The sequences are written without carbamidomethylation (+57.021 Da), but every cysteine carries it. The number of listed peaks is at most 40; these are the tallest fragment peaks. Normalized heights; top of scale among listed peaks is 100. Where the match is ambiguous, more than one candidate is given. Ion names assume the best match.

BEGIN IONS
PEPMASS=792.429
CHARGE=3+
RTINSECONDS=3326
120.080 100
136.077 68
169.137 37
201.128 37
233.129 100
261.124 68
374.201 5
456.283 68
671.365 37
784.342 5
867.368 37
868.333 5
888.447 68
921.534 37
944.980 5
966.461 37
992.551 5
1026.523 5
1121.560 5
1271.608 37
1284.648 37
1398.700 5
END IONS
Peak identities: 456.28 is y4+, 671.37 is y7+, 921.53 is y9+, 992.55 is y10+, 1121.56 is y11+, 1284.65 is y12+, 1398.70 is y13+, 888.45 is y16++, 944.98 is y17++, 1026.52 is y18++, 233.13 is int PY-CO, 261.12 is int PY, 374.20 is int LPY, 136.08 is immonium Y
Top candidate: LLPYLYTLNYEAHISGAPIAR [good]
Modifications: none | Monoisotopic mass: 2374.2685 Da | Precursor neutral mass: 2374.265 Da | Order not fixed by the main ion series: L1-P3, Y6-L8, H13-I14, S15-A17, P18-R21

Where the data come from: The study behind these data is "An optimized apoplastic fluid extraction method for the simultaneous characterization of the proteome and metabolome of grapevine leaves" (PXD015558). Taxonomy: Vitis vinifera. Sample conditions: material: leaf apoplastic fluid; extract: apoplastic proteins, methanol/ammonium acetate precipitated, in-gel trypsin digest. Enzyme: trypsin. The mass spectrometer used for acquisition was TripleTOF 6600.